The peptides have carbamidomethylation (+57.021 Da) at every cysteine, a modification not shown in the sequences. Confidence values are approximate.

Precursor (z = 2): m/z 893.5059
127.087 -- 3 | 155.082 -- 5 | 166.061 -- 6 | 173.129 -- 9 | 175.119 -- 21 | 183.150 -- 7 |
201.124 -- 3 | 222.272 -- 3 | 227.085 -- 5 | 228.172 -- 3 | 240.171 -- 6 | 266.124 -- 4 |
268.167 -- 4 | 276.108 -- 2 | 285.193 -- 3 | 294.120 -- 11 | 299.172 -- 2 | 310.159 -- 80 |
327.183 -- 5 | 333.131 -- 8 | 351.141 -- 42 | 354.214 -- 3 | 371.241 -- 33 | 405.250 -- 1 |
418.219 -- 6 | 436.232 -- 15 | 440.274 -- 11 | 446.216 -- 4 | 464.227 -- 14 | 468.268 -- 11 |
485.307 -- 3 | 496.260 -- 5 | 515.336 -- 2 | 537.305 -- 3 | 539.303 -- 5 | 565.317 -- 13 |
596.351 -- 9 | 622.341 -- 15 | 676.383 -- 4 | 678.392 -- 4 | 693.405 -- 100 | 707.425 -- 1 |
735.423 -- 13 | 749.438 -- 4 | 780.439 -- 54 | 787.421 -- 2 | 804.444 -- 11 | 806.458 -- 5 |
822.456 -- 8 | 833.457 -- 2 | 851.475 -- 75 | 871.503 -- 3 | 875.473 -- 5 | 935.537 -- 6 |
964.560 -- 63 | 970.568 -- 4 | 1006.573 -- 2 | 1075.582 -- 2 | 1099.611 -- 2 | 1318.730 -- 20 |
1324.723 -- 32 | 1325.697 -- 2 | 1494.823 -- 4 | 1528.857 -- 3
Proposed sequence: SLGPIK(+226.08)IASPPQPVR 90%
Modified residues: biotinylation on K6
Calculated monoisotopic mass: 1784.9971 Da
Mass error: +0.1 ppm
Backbone bonds with an ion: 10 of 14
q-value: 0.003
Protein match: Uncharacterized protein (SMACR_06903, A0A8S8ZXC5)
Position in protein: 702-716
Identified fragments:
127.087 -- 3 = internal GP-CO | 155.082 -- 5 = internal GP | 166.061 -- 6 = unassigned | 173.129 -- 9 = a2 | 175.119 -- 21 = y1 | 183.150 -- 7 = unassigned |
201.124 -- 3 = b2 | 222.272 -- 3 = unassigned | 227.085 -- 5 = unassigned | 228.172 -- 3 = unassigned | 240.171 -- 6 = unassigned | 266.124 -- 4 = unassigned |
268.167 -- 4 = internal LGP | 276.108 -- 2 = unassigned | 285.193 -- 3 = unassigned | 294.120 -- 11 = unassigned | 299.172 -- 2 = unassigned | 310.159 -- 80 = unassigned |
327.183 -- 5 = unassigned | 333.131 -- 8 = unassigned | 351.141 -- 42 = unassigned | 354.214 -- 3 = y3-NH3 | 371.241 -- 33 = y3 | 405.250 -- 1 = unassigned |
418.219 -- 6 = unassigned | 436.232 -- 15 = unassigned | 440.274 -- 11 = unassigned | 446.216 -- 4 = unassigned | 464.227 -- 14 = unassigned | 468.268 -- 11 = internal IK(+226.08) |
485.307 -- 3 = unassigned | 496.260 -- 5 = unassigned | 515.336 -- 2 = unassigned | 537.305 -- 3 = unassigned | 539.303 -- 5 = internal K(+226.08)IA | 565.317 -- 13 = internal PIK(+226.08) |
596.351 -- 9 = y5 | 622.341 -- 15 = internal GPIK(+226.08) | 676.383 -- 4 = y6-NH3 | 678.392 -- 4 = unassigned | 693.405 -- 100 = y6 | 707.425 -- 1 = unassigned |
735.423 -- 13 = unassigned | 749.438 -- 4 = internal PIK(+226.08)IA | 780.439 -- 54 = y7 | 787.421 -- 2 = unassigned | 804.444 -- 11 = b6-H2O | 806.458 -- 5 = b14 2+ |
822.456 -- 8 = b6 | 833.457 -- 2 = y8-H2O | 851.475 -- 75 = y8 | 871.503 -- 3 = unassigned | 875.473 -- 5 = unassigned | 935.537 -- 6 = b7 |
964.560 -- 63 = y9 | 970.568 -- 4 = unassigned | 1006.573 -- 2 = b8 | 1075.582 -- 2 = unassigned | 1099.611 -- 2 = unassigned | 1318.730 -- 20 = y10 |
1324.723 -- 32 = unassigned | 1325.697 -- 2 = unassigned | 1494.823 -- 4 = b13-H2O | 1528.857 -- 3 = y12

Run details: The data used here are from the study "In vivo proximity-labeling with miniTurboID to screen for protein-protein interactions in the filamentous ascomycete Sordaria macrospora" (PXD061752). Sample organism: Sordaria macrospora. Conditions of this sample: material: mycelium, biotin affinity-enriched proteins; medium: Biomalt maize medium. Cleaved with trypsin. Measurements were performed with Q Exactive HF as the instrument. These are deconvoluted peaks, so an ion of higher charge, the precursor included, can appear at its 1+ m/z.